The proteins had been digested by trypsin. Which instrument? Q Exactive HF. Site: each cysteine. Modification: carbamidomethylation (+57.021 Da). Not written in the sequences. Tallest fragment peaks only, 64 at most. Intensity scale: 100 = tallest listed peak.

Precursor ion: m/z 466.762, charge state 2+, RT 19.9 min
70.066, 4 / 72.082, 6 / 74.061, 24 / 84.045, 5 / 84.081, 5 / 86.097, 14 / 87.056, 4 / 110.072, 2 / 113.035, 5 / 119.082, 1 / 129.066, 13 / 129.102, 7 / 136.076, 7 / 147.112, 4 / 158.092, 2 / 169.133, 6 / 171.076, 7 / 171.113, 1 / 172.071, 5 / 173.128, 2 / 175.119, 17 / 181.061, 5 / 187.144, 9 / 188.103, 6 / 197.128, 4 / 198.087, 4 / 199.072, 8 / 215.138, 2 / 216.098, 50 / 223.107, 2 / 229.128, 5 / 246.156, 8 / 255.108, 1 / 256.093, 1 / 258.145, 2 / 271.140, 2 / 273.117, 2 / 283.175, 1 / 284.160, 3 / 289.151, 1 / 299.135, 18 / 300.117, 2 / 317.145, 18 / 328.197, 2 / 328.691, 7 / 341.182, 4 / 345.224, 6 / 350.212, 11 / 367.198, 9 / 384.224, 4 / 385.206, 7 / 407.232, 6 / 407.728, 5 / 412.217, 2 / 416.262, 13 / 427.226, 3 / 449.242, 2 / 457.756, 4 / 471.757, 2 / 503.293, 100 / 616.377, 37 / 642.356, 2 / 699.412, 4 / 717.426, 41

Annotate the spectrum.
- y1 +R, 175.119
- y2 +A, 246.156
- y3 +V, 345.224
- y4 +A, 416.262
- y5 +S, 503.293
- y6 +I, 616.377
- y7 +T, 717.426
- b2 +TN, 216.098
- b3 +T, 317.145
- y1-NH3, 158.092
- y2-NH3, 229.128
- y3-NH3, 328.197
- y7-H2O, 699.412
- y7-H2O++, 350.212
- y8-H2O++, 407.232
- y8-NH3++, 407.728
- b2-H2O, 198.087
- b2-NH3, 199.072
- b3-H2O, 299.135
- b3-NH3, 300.117
- b4-H2O, 412.217
- a1, 74.061
- a2, 188.103
- a3, 289.151
- precursor-H2O++, 457.756
- int. AV, 171.113
- int. TI-CO, 187.144
- int. TI-H2O, 197.128
- int. TI, 215.138
- int. SAV, 258.145
- imm(V), 72.082
- imm(L/I), 86.097
- imm(N), 87.056

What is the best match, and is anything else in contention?
  TNTISAVAR [99%]

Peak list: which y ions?
y1, y2, y3, y4, y5, y6 and y7.

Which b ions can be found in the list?
b2 and b3.